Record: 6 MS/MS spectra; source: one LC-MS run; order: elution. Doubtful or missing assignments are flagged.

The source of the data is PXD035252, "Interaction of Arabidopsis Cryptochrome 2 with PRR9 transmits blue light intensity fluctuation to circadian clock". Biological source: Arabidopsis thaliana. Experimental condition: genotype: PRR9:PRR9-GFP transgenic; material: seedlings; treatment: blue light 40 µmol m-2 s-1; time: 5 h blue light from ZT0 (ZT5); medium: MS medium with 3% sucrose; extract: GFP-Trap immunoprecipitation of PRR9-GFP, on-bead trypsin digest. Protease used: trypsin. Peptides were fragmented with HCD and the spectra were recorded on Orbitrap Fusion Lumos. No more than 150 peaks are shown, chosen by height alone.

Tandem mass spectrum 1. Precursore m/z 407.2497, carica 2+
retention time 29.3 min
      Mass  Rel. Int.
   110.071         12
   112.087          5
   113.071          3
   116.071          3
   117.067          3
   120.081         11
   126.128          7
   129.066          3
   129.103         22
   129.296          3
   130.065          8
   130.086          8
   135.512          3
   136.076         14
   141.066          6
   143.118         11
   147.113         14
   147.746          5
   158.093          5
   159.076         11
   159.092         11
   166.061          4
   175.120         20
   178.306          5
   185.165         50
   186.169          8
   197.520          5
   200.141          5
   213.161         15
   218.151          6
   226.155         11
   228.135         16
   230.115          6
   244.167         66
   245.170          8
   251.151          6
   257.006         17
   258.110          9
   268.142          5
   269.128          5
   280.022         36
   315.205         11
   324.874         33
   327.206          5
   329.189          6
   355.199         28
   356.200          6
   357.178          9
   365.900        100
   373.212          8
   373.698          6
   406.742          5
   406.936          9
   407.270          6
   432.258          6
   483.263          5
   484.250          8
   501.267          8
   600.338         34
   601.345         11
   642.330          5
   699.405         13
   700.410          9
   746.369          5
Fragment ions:
129.10	y1-H2O
130.09	y1-NH3
147.11	y1
185.17	a2
186.17	a2+i
213.16	b2
226.16	y2-H2O
244.17	y2
245.17	y2+i
327.21	internal-VVQ
355.20	y3-H2O
356.20	y3-H2O+i
357.18	internal-VQE
373.21	y3
483.26	y4-H2O
501.27	y4
600.34	y5
601.35	y5+i
699.41	y6
700.41	y6+i
Matches: {"IVVQEPK via the M+1 peak": "99%"}
PTMs: none; Calculated mass: 811.4804 Da; Intensity explained: 42%; Protein: Plant calmodulin-binding protein-like protein (At5g07820, Q9SDA2); Protein positions: 449-455; Protein's organism: Arabidopsis thaliana; Observed mass: 812.485 Da (M+1 peak); Residues whose order the peaks leave open: none

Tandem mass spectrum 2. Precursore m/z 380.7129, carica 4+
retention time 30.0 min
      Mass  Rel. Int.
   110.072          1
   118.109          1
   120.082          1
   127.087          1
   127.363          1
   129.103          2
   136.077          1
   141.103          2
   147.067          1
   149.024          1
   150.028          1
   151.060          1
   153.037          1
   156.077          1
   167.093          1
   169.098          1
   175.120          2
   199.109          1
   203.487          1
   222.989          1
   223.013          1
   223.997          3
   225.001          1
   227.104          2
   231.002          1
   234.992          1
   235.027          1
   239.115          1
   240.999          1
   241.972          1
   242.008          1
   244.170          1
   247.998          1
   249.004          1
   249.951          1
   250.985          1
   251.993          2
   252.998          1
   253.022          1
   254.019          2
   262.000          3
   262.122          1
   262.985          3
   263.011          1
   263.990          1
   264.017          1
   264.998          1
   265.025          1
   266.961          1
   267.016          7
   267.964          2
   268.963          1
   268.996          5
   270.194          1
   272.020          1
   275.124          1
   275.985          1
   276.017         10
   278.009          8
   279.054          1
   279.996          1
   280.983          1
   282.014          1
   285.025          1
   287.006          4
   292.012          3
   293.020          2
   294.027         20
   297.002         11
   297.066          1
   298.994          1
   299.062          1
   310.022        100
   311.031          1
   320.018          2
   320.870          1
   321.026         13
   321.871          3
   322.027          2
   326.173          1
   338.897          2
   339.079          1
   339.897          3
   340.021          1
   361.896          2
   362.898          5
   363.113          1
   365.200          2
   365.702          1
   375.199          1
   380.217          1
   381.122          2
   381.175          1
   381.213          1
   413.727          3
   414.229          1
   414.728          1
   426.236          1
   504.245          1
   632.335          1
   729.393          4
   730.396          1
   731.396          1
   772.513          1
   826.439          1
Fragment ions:
175.12	y1
365.20	y6^2
365.70	y6^2+i
375.20	y3
413.73	y7^2
414.23	y7^2+i
414.73	y7^2+2i
426.24	b4
504.25	y4
632.34	y5
729.39	y6
730.40	y6+i
731.40	y6+2i
826.44	y7
Matches: {"KAPEVPAPPKEAER via the M+1 peak": "50%"}
Observed mass: 1518.822 Da (M+1 peak)

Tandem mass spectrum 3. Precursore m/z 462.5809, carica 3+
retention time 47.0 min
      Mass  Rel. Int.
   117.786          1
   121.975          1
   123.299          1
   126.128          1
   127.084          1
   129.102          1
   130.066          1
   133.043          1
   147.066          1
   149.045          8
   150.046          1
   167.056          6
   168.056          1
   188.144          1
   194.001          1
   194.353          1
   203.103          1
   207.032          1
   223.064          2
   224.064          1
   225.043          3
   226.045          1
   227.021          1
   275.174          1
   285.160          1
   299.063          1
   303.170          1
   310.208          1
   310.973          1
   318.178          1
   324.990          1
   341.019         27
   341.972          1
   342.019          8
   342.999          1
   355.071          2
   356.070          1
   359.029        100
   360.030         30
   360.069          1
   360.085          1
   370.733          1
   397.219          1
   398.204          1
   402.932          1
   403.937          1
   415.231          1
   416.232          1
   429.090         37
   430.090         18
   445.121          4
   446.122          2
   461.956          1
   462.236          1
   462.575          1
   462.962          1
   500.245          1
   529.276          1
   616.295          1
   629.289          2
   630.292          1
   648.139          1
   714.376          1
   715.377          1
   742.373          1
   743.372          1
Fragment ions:
129.10	y1-H2O
318.18	y3
397.22	y4-H2O
398.20	y4-NH3
415.23	y4
416.23	y4+i
500.25	b4
529.28	y5
629.29	b5
630.29	b5+i
714.38	a6
715.38	a6+i
742.37	b6
743.37	b6+i
Matches: {"LRDDELLNPNGK via the M+2 peak": "85%"}
PTMs: none; Calculated mass: 1382.7154 Da; Intensity explained: 3%; Protein: Probable U3 small nucleolar RNA-associated protein 11 (At3g60360, Q9M223); Protein positions: 206-217; Protein's organism: Arabidopsis thaliana; Observed mass: 1384.721 Da (M+2 peak); Residues whose order the peaks leave open: L1-D4, N10-K12

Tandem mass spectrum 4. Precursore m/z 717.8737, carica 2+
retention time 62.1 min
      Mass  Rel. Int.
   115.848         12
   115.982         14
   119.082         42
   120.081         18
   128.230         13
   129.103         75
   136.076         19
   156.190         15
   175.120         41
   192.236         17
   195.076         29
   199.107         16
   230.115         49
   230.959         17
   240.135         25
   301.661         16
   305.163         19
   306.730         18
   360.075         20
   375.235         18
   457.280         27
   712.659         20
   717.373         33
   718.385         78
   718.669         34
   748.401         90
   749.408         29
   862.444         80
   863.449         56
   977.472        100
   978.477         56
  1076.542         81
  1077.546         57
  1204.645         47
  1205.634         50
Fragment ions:
120.08	Imm-F
175.12	y1
230.12	b2
375.24	y3
457.28	b4
717.37	precursor^2
748.40	y6
749.41	y6+i
862.44	y7
863.45	y7+i
977.47	y8
978.48	y8+i
1076.54	y9
1077.55	y9+i
1204.65	y10
Matches: {"TQKVDNPFESIR via the M+1 peak": "99%"}
PTMs: none; Calculated mass: 1432.7310 Da; Intensity explained: 59%; Observed mass: 1433.733 Da (M+1 peak); Residues whose order the peaks leave open: T1-Q2, P7-E9, S10-I11

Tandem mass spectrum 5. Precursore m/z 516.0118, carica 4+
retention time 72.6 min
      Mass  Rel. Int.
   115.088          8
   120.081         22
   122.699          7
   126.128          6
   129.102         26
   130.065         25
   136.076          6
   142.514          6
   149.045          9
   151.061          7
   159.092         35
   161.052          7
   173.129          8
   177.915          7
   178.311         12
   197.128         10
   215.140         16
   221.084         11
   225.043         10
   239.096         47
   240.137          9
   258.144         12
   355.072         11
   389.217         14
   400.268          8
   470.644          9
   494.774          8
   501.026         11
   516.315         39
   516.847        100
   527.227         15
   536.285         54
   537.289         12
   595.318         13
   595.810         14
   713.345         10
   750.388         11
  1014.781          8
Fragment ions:
120.08	Imm-F
129.10	y1-H2O
159.09	Imm-W
258.14	y2-NH3
389.22	y3
527.23	internal-PAGWD
536.29	y4
537.29	y4+i
713.35	b12^2
750.39	y6
Matches: {"KWEKEPTPAGWDVFNQK via the M+1 peak": "90%"}
PTMs: none; Calculated mass: 2059.0163 Da; Intensity explained: 33%; Observed mass: 2060.018 Da (M+1 peak); Residues whose order the peaks leave open: K1-W11, N15-K17

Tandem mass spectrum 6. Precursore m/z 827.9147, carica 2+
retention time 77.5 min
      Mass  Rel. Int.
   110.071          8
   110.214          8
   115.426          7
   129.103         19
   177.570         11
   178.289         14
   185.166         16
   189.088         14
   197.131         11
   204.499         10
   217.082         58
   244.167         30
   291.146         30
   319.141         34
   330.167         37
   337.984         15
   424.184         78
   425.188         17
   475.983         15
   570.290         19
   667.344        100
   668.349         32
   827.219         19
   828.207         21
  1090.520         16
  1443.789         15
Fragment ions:
129.10	y1-H2O
189.09	a2
217.08	b2
244.17	y2
330.17	b3
424.18	internal-PPND
425.19	internal-PPND+i
570.29	y5
667.34	y6
668.35	y6+i
Matches: {"SELVDGLC[Carbamidomethyl]LPPNDPK via the M+1 peak": "90%"}
PTMs: carbamidomethylation on C8; Calculated mass: 1652.8080 Da; Intensity explained: 62%; Protein: Fcf2 pre-rRNA processing protein (At5g30495, F4KCY1); Protein positions: 46-60; Protein's organism: Arabidopsis thaliana; Observed mass: 1653.815 Da (M+1 peak); Residues whose order the peaks leave open: S1-E2, V4-L9, P11-D13, P14-K15